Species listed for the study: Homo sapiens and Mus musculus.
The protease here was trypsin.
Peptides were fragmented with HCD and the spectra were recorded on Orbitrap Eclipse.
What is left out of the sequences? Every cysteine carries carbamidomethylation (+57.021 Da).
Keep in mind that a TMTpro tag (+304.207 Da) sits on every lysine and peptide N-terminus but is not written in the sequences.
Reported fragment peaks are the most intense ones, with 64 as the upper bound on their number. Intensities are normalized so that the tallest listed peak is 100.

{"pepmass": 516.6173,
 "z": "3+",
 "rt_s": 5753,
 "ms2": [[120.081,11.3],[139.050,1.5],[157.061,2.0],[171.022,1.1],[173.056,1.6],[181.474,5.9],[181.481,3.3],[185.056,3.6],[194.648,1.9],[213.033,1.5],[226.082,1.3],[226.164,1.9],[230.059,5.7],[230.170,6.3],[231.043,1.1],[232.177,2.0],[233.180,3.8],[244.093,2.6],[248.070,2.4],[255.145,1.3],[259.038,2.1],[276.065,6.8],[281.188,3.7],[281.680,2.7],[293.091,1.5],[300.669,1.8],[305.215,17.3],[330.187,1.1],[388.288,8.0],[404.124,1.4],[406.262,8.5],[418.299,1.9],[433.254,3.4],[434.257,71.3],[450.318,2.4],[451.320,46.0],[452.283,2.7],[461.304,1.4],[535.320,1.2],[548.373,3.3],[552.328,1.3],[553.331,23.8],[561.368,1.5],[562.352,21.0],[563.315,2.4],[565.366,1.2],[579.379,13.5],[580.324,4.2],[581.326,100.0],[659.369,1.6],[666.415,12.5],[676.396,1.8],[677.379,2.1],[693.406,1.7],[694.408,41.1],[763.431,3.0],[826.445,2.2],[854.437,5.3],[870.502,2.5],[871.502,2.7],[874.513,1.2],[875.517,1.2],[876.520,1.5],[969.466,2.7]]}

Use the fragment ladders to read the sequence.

The neutral mass calculated from the precursor m/z 516.6173 and charge 3+ is 1546.830 Da.

b series from the N-terminal end, starting value H+ (1.007):
b1 434.257: +433.250 = E with the terminal +304.21
b2 581.326: +147.069 = F
b3 694.408: +113.082 = L/I
b4 854.437: +160.029 = C(+57.02)
b5 969.466: +115.029 = D
From the final b ion to the full peptide (MH+, water subtracted): 560.36 = a mass that would fit K(+304.21) + Q

So far the sequence reads EFLCD{560.36}, with masses in place of the unread parts. Read L as L or I.

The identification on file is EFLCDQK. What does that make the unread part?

- QK(+304.21): calculated 560.361, observed 560.36
Calculated mass 1546.831 Da; observed 1546.830 Da.

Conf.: 0.99
Fragment matches: 120.081 -> imm F, 226.164 -> y1^2+, 244.093 -> int. DQ, 248.070 -> int. CD-CO, 276.065 -> int. CD, 281.680 -> y2-NH3^2+, 305.215 -> whole tag, 404.124 -> int. CDQ, 406.262 -> a1, 434.257 -> b1, 451.320 -> y1, 553.331 -> a2, 561.368 -> y2-H2O, 562.352 -> y2-NH3, 563.315 -> b2-H2O, 579.379 -> y2, 581.326 -> b2, 666.415 -> a3, 676.396 -> b3-H2O, 677.379 -> y3-NH3, 694.408 -> b3, 826.445 -> a4, 854.437 -> b4, 969.466 -> b5